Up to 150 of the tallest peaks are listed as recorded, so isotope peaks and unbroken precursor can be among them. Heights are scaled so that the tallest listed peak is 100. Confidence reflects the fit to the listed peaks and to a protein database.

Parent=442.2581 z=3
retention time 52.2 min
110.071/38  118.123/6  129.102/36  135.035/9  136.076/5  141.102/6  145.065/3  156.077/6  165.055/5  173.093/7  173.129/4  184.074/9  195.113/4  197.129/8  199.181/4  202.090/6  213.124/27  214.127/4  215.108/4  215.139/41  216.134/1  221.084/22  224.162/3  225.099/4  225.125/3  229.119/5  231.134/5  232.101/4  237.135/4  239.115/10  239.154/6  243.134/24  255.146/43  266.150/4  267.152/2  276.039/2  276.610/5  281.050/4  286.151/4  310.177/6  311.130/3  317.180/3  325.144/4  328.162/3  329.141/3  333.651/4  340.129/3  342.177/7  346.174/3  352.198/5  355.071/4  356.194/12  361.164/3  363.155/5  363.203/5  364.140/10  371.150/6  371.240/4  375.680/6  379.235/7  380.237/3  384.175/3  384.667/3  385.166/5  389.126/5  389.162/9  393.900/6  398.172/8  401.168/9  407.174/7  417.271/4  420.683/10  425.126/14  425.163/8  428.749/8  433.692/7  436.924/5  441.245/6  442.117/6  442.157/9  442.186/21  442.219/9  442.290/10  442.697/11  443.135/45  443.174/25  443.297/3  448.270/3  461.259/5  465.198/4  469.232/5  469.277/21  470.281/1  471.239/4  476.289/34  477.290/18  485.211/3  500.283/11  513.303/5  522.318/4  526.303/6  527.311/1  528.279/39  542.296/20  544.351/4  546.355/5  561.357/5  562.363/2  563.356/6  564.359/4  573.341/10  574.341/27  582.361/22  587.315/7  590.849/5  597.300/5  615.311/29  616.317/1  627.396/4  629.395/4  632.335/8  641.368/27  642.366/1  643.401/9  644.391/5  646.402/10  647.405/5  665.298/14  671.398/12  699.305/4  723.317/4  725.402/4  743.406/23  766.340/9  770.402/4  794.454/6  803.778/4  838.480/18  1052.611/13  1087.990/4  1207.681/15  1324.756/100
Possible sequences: {"RELESKILTHV": "near certain, 99%"}
Modified residues: none; Molecular formula: C58H101N17O18; Calculated monoisotopic mass: 1323.7510 Da; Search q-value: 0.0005; Organism: Homo sapiens; Precursor neutral mass: 1323.752 Da; Residues the ladder does not order: R1-E2, L3-E4
Marked peaks: y2 (255.15), y3 (356.19), y4 (469.28), y5 (582.36), b2 (286.15), b4 (528.28), b5 (615.31), b6 (743.41), b7++ (428.75), b10 (1207.68), y2-H2O (237.14), b5-H2O (597.30), b6-H2O (725.40), b6-H2O++ (363.20), b7-H2O (838.48), b8-H2O++ (476.29), b9-H2O (1052.61), a3 (371.24), a4 (500.28), a5 (587.32), precursor (1324.76), LTH internal (352.20), immonium H (110.07), y4 M+1 (470.28), b5 M+1 (616.32)

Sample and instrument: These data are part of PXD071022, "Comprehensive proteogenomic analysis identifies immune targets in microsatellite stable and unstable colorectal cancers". This one is from Homo sapiens. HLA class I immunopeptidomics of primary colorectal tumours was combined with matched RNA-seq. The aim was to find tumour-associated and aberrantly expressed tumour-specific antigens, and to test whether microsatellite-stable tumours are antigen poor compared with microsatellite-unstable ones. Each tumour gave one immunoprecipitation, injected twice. Recorded for this sample: material: primary tumor tissue (large intestine); clinical group: mucinous adenocarcinoma; extract: HLA class I peptides (W6/32 immunoprecipitation). The peptides went into the measurement without being digested by a protease. Mass spectrometer used: Orbitrap Ascend.